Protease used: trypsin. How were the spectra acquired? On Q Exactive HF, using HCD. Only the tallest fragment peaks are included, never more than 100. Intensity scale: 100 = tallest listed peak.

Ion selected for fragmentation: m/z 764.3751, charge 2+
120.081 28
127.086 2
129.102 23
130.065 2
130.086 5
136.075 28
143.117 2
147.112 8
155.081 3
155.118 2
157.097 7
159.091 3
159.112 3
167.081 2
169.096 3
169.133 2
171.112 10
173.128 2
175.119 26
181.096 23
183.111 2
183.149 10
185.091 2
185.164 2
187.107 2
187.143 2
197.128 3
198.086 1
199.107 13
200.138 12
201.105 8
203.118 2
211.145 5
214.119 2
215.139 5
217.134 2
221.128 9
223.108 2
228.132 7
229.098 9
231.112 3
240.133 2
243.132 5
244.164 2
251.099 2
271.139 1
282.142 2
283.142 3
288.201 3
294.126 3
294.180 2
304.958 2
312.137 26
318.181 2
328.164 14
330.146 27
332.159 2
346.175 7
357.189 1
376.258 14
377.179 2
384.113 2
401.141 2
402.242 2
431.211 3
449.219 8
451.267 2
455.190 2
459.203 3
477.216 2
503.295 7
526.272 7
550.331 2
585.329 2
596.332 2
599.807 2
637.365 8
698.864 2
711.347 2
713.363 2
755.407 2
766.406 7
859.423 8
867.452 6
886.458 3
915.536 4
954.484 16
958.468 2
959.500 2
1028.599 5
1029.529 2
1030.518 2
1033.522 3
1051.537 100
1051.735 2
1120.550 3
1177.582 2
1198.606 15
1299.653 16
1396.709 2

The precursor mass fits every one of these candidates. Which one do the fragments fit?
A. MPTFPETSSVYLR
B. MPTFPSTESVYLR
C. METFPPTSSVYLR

Chosen: B (MPTFPSTESVYLR). Totals of matched b and y ions: 16 for A, 18 for B and 7 for C.

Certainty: 99%
Annotated peaks: y9 (1051.537), Imm-F (120.081), Imm-Y (136.075), b3 (330.146), y1 (175.119), b3-H2O (312.137), internal PT-H2O (181.096), y11 (1299.653), y8 (954.484), y10 (1198.606), internal PTF-H2O (328.164), internal PT (199.107), internal PT-CO (171.112), b2 (229.098), y5 (637.365), a4 (449.219), a2 (201.105), internal PTF (346.175), y9^2 (526.272), internal PS-CO (157.097), y6 (766.406), y7 (867.452), internal SV-CO (159.112), b4-H2O (459.203), y9-H2O (1033.522), y2 (288.201), internal SV-H2O (169.096), internal SV (187.107), b4 (477.216), internal PS (185.091), y3 (451.267), internal FPS (332.159), y12^2 (698.864), y12 (1396.709), internal PS-H2O (167.081), y10^2 (599.807), y4 (550.331)